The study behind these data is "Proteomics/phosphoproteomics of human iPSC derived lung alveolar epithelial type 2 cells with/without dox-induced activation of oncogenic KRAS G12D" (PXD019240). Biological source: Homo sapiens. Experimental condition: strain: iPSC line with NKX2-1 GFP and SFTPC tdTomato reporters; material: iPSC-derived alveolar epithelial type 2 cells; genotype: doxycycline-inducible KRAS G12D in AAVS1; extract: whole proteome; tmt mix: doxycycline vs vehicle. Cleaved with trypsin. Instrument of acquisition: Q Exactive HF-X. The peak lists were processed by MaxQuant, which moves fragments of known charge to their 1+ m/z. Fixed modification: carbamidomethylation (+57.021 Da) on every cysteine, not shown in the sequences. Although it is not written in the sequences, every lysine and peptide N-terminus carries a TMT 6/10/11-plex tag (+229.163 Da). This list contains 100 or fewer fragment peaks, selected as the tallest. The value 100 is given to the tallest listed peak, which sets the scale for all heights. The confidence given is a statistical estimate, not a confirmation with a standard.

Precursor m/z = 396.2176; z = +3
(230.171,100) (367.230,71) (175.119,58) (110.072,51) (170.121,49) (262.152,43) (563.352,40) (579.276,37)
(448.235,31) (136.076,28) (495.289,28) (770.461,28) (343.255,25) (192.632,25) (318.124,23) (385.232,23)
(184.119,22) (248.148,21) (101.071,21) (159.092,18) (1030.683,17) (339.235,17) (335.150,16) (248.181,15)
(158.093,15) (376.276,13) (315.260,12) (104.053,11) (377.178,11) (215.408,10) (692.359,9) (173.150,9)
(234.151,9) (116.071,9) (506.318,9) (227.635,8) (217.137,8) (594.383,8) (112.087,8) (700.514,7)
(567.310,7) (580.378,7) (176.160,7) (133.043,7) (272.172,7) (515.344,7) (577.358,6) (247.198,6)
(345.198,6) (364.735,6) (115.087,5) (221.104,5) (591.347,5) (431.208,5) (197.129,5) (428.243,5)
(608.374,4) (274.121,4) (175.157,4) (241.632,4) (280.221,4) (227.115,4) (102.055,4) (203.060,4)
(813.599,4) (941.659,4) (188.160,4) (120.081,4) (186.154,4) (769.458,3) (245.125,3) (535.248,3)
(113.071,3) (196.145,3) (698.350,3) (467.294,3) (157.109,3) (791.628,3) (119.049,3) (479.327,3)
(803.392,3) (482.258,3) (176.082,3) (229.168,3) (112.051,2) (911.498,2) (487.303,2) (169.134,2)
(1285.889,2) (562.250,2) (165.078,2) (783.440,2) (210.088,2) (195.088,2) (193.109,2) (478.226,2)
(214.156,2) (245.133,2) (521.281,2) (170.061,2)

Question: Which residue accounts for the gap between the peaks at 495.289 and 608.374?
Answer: The observed gap, 113.085, agrees with the residue mass of leucine or isoleucine (L/I), 113.084.

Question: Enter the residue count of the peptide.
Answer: 7 residues in total.

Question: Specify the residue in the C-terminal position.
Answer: Arginine, written R.

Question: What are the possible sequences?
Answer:
1. HQLMLCR, probability 99%

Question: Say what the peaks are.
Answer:
101.07 imm. Q
104.05 imm. M
110.07 imm. H
112.09 imm. R-NH3
133.04 imm. C(cam)
157.11 y1-H2O
158.09 y1-NH3
175.12 y1
184.12 b1++
230.17 cleaved tag
248.15 b2++
318.12 y2-NH3
335.15 y2
339.24 a1
367.23 b1
431.21 y3-NH3
448.24 y3
467.29 a2
495.29 b2
562.25 y4-NH3
579.28 y4
580.38 a3
591.35 b3-NH3
608.37 b3
692.36 y5
803.39 y6-NH3

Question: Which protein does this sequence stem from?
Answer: Centrosomal protein of 128 kDa (CEP128, Q6ZU80), residues 893 to 899.

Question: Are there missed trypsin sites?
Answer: The peptide contains none.

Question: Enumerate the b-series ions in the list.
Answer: b1, b2 and b3.